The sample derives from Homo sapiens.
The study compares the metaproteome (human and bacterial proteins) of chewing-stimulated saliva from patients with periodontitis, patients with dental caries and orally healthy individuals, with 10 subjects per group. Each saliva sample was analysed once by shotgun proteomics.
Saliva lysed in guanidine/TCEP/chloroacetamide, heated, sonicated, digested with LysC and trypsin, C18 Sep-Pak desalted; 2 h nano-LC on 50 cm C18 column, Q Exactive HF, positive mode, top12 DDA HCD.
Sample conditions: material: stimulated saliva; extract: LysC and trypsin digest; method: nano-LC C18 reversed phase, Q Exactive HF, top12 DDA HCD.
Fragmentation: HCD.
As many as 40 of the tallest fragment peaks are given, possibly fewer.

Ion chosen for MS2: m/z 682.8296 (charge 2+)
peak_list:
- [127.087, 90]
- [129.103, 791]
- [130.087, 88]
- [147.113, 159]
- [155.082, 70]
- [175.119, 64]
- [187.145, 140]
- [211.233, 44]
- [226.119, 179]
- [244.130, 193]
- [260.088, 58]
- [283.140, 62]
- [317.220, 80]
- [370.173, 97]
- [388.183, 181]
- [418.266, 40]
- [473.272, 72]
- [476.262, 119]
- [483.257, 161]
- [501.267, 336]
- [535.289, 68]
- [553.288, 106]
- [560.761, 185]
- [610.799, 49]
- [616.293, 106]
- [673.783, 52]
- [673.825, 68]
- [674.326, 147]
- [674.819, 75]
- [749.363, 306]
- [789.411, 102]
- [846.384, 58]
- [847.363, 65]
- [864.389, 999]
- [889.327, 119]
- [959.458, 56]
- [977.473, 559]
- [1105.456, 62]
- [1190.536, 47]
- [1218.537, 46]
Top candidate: SGDKIN[Deamidated]GNC[Carbamidomethyl]TGIK, 0.99
Modifications: deamidation on N6 and carbamidomethylation on C9
Mass error: +3.3 ppm
Cleavages seen: 9 of 12
Precursor neutral mass: 1363.645 Da
Peak annotations: 129.10 [y1-H2O] | 130.09 [y1-NH3] | 147.11 [y1] | 244.13 [int. DK] | 260.09 [b3] | 317.22 [y3] | 370.17 [b4-H2O] | 388.18 [b4] | 418.27 [y4] | 473.27 [a5] | 483.26 [b5-H2O] | 501.27 [b5] | 553.29 [y10++] | 610.80 [y11++] | 616.29 [b6] | 673.83 [prec-H2O++] | 749.36 [y7] | 846.38 [y8-H2O] | 847.36 [y8-NH3] | 864.39 [y8] | 959.46 [y9-H2O] | 977.47 [y9] | 1105.46 [b11] | 1218.54 [b12]